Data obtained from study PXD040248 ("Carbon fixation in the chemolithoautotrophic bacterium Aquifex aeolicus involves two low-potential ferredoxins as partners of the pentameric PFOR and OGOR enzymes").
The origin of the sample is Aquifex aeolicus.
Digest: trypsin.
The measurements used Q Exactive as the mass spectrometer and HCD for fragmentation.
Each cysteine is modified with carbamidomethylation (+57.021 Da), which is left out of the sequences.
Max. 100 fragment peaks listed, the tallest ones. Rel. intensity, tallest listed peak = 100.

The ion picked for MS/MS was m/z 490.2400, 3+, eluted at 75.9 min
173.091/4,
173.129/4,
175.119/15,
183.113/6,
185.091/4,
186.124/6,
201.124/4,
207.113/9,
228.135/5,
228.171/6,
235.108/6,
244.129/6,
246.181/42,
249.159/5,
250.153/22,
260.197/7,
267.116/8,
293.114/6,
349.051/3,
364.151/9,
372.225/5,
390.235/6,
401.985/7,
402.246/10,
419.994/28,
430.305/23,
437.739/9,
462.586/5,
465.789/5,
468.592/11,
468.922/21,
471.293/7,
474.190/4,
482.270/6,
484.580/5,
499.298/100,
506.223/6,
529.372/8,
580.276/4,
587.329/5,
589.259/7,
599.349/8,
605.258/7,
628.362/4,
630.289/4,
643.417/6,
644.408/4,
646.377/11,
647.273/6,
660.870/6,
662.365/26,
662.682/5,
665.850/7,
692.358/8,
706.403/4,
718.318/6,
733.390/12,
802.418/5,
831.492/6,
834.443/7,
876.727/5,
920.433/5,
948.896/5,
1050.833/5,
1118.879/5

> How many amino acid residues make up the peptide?
Residues: 13.

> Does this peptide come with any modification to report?
No, nothing to report.

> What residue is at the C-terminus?
Arginine (R)

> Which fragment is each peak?
- 175.119: y1
- 402.246: y3
- 499.298: y4
- 250.153: y4++
- 662.365: y5
- 733.390: y6
- 834.443: y7
- 506.223: b5
- 482.270: y4-NH3
- 364.151: internal-AYE

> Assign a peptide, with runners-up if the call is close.
AAYEAETAYPNIR (prob. 99%)